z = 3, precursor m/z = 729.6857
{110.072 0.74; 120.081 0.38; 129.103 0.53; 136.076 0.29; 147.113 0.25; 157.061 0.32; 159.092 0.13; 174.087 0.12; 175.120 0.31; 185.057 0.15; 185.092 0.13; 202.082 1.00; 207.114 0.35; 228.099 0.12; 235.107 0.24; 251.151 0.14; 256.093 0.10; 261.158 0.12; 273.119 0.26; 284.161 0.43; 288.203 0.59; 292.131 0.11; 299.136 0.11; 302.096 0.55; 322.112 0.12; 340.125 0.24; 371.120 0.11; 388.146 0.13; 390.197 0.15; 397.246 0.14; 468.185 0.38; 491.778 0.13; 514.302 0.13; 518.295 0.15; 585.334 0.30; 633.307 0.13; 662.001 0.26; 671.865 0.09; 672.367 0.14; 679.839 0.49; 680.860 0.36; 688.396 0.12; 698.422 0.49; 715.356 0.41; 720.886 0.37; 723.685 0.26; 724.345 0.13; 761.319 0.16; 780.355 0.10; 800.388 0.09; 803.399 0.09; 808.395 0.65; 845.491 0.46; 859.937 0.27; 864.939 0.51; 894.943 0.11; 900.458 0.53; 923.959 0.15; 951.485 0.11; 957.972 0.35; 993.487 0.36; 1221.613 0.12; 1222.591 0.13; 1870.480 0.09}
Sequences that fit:
1. SNADALWAHFQEEAVKNEK | 0.99
Modifications: none | Monoisotopic mass: 2186.0392 Da | Precursor error: -1.8 ppm | Intensity explained: 47% | Backbone bonds with an ion: 12 of 18 | Residues whose order the peaks leave open: S1-N2, F10-E13, A14-V15, N17-E18
Labelled peaks: Imm-H at 110.072 | Imm-F at 120.081 | y1-H2O at 129.103 | y1 at 147.113 | Imm-W at 159.092 | a2 at 174.087 | b2-NH3 at 185.057 | b2 at 202.082 | b3-NH3 at 256.093 | b3 at 273.119 | b4-NH3 at 371.120 | b4 at 388.146 | y3 at 390.197 | y4 at 518.295 | y11++ at 679.839 | y6 at 688.396 | y12++ at 715.356 | precursor-H2O+++ at 723.685 | y13++ at 808.395 | y14++ at 864.939 | y15++ at 900.458 | y16++ at 957.972 | y17++ at 993.487 | y10 at 1221.613

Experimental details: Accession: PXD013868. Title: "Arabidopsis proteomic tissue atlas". The sample derives from Arabidopsis thaliana. Conditions of this sample: strain: Columbia-0; genotype: wild type. Enzyme: trypsin. Mass spectrometer: Q Exactive HF. Fragmentation method: HCD.